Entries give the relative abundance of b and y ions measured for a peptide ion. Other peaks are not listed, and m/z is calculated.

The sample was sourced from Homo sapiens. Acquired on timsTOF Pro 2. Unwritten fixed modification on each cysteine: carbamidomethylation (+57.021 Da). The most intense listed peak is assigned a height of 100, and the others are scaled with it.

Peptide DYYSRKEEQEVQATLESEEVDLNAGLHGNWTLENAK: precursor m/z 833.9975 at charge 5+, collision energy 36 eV
279.098 43% <b2>
332.193 21% <y3>
461.235 36% <y4>
529.193 15% <b4>
574.320 21% <y5>
585.289 31% <y10^2+>
600.270 74% <b9^2+>
664.791 38% <b10^2+>
675.367 37% <y6>
685.294 24% <b5>
705.860 46% <y13^2+>
714.326 49% <b11^2+>
762.881 92% <y14^2+>
778.355 30% <b12^2+>
813.873 35% <b13^2+>
819.423 90% <y15^2+>
861.446 25% <y7>
864.397 35% <b14^2+>
876.937 100% <y16^2+>
920.939 73% <b15^2+>
926.471 44% <y17^2+>
985.461 51% <b16^2+>
990.992 55% <y18^2+>
1028.977 35% <b17^2+>
1032.511 15% <y9>
1055.514 27% <y19^2+>
1071.474 12% <b8>
1093.498 46% <b18^2+>
1099.030 80% <y20^2+>
1158.019 40% <b19^2+>
1163.551 30% <y21^2+>
1169.570 27% <y10>
1207.553 17% <b20^2+>
1410.712 23% <y13>
1427.644 16% <b11>
1524.755 23% <y14>

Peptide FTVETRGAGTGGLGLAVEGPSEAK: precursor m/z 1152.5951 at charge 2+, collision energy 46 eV
531.277 88% <y5>
588.299 95% <y6>
717.341 99% <y7>
734.383 100% <b6>
1247.638 92% <b13>

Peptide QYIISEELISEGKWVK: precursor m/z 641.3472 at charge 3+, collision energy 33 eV
292.129 46% <b2>
405.213 30% <b3>
417.229 58% <y7^2+>
432.261 100% <y3>
473.771 79% <y8^2+>
518.297 42% <b4>
530.313 58% <y9^2+>
560.355 27% <y4>
594.835 67% <y10^2+>
605.329 35% <b5>
617.377 76% <y5>
659.356 26% <y11^2+>
702.872 97% <y12^2+>
734.372 34% <b6>
746.420 45% <y6>
759.414 87% <y13^2+>
815.956 68% <y14^2+>
833.452 41% <y7>
863.415 26% <b7>
897.488 61% <y15^2+>
946.536 60% <y8>
976.499 50% <b8>
1059.620 35% <y9>
1188.662 56% <y10>
1317.705 32% <y11>
1404.737 23% <y12>
1517.821 38% <y13>

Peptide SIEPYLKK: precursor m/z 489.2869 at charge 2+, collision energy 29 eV
201.123 28% <b2>
275.208 29% <y2>
330.166 24% <b3>
388.292 12% <y3>
551.355 33% <y4>
590.282 34% <b5>
648.408 70% <y5>
703.366 28% <b6>
777.451 100% <y6>

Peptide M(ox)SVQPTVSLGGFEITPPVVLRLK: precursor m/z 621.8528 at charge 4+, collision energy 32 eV
235.075 61% <b2>
334.143 38% <b3>
412.789 76% <y7^2+>
461.316 76% <y8^2+>
462.202 35% <b4>
511.840 73% <y9^2+>
559.254 63% <b5>
568.382 56% <y10^2+>
628.450 60% <y5>
632.903 51% <y11^2+>
660.302 39% <b6>
706.437 100% <y12^2+>
727.519 26% <y6>
734.948 52% <y13^2+>
759.371 32% <b7>
763.459 44% <y14^2+>
824.572 98% <y7>
846.403 14% <b8>
913.051 31% <y17^2+>
921.624 84% <y8>
1012.101 82% <y19^2+>
1022.672 65% <y9>
1135.756 25% <y10>
1264.799 39% <y11>

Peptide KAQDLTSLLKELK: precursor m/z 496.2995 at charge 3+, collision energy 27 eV
260.197 60% <y2>
415.771 8% <y7^2+>
443.225 89% <b4>
466.295 100% <y8^2+>
517.334 65% <y4>
556.309 32% <b5>
580.350 23% <y10^2+>
614.351 67% <b11^2+>
630.419 71% <y5>
644.380 71% <y11^2+>
657.357 49% <b6>
670.893 85% <b12^2+>
679.898 65% <y12^2+>
743.503 44% <y6>
744.389 62% <b7>
830.535 58% <y7>
857.473 44% <b8>
931.582 37% <y8>
1044.666 41% <y9>

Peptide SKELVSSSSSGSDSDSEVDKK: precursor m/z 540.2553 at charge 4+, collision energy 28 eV
275.208 35% <y2>
353.193 64% <y6^2+>
458.261 55% <b4>
489.303 42% <y4>
555.251 83% <y10^2+>
557.329 23% <b5>
583.762 28% <y11^2+>
618.346 35% <y5>
627.278 89% <y12^2+>
644.361 20% <b6>
670.794 100% <y13^2+>
705.378 46% <y6>
714.310 77% <y14^2+>
731.393 26% <b7>
757.826 39% <y15^2+>
801.342 44% <y16^2+>
818.425 20% <b8>
820.405 43% <y7>
907.419 46% <y18^2+>
907.437 32% <y8>
1109.496 32% <y10>
1166.517 22% <y11>
1253.549 15% <y12>

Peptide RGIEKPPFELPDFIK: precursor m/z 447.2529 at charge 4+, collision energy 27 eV
260.197 81% <y2>
327.214 49% <b3>
341.206 88% <b6^2+>
389.732 100% <b7^2+>
407.265 61% <y3>
456.257 62% <b4>
463.266 77% <b8^2+>
522.292 61% <y4>
527.788 67% <b9^2+>
584.330 73% <b10^2+>
584.352 47% <b5>
601.826 51% <y10^2+>
619.345 66% <y5>
681.404 38% <b6>
732.429 81% <y6>
778.457 36% <b7>
815.448 52% <y14^2+>
1054.568 41% <b9>
1202.646 6% <y10>